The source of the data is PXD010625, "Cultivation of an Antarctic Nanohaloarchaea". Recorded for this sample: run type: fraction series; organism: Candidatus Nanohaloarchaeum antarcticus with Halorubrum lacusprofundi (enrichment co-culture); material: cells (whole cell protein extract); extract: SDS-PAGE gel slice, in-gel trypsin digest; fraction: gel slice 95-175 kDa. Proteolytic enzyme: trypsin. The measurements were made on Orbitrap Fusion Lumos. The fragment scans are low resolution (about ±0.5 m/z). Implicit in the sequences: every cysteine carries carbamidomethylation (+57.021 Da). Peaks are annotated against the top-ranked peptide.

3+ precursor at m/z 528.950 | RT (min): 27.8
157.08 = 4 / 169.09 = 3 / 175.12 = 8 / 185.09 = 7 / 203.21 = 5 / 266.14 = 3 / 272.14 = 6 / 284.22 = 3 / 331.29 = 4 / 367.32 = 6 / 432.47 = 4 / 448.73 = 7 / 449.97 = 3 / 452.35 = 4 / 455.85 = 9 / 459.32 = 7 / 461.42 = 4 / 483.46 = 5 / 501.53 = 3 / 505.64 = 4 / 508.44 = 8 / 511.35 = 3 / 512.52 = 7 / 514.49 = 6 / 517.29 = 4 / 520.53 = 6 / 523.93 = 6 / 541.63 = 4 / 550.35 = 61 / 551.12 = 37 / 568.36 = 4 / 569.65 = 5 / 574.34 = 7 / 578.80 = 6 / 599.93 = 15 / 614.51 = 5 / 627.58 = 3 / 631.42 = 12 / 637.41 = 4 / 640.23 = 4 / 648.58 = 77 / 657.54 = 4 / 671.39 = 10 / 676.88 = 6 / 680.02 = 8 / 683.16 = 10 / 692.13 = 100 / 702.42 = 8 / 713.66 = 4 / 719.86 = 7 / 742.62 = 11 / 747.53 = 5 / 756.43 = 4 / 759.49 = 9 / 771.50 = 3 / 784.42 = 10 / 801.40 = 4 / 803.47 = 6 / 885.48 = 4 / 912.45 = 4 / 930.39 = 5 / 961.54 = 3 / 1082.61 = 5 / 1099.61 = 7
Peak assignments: 692.13 -> y12^2, 648.58 -> y11^2, 550.35 -> y9^2, 599.93 -> y10^2, 742.62 -> y13^2, 683.16 -> y12-18^2, 671.39 -> y5-18, 455.85 -> y12-18^3, 185.09 -> b2-18, 574.34 -> y4, 1099.61 -> y9, 272.14 -> b3-18, 203.21 -> b2, 452.35 -> y7^2, 331.29 -> y2
ID: TTSPVPVLTDNERR
Confidence in the match: secure
PTMs: none | Formula: C66H113N21O24 | Cleavages seen: 8 of 13 | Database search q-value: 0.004 | Order not fixed by the main ion series: P6-V7, L8-D10, N11-E12